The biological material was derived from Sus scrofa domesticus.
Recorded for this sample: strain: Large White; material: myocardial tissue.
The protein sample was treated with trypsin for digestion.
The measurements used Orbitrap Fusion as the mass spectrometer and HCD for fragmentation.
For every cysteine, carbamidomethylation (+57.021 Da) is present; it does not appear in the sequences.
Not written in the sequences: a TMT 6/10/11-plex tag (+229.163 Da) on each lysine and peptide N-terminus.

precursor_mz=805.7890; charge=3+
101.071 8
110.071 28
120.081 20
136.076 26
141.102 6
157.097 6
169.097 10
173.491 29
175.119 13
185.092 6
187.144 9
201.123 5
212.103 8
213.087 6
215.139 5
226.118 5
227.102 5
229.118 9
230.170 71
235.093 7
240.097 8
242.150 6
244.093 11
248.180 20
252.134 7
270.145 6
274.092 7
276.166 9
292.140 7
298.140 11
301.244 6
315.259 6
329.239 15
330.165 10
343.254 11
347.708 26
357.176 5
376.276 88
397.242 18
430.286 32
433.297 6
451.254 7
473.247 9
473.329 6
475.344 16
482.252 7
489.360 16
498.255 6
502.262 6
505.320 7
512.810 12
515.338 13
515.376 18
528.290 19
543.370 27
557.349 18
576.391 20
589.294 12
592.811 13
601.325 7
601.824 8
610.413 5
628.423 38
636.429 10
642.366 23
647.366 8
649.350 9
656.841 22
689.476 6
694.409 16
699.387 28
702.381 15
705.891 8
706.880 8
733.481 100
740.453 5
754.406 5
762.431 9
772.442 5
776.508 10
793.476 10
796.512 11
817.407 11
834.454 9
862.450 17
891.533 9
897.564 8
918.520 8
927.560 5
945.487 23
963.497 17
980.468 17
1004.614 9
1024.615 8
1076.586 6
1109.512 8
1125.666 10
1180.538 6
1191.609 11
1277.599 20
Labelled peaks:
* 376.276 = y1
* 230.170 = tag ion
* 110.071 = imm. H
* 347.708 = b4++
* 656.841 = b9++
* 576.391 = y3
* 120.081 = imm. F
* 528.290 = b7++
* 557.349 = b3
* 397.242 = b5++
* 694.409 = b4
* 475.344 = y2
* 592.811 = b8++
* 343.254 = b1
* 776.508 = y5
* 793.476 = b5
* 891.533 = y6
* 1004.614 = y7
* 101.071 = imm. Q
* 315.259 = a1
* 689.476 = y4
* 754.406 = b11-NH3++
* 357.176 = internal-EQV
Hits:
#1 LVDHVFDEQVIDSLTVK (almost certain)
Modified residues: only the fixed ones | Elemental formula: C104[13C]8H181N23[15N]2O33 | Intensity explained: 32% | Backbone bonds with an ion: 14 of 16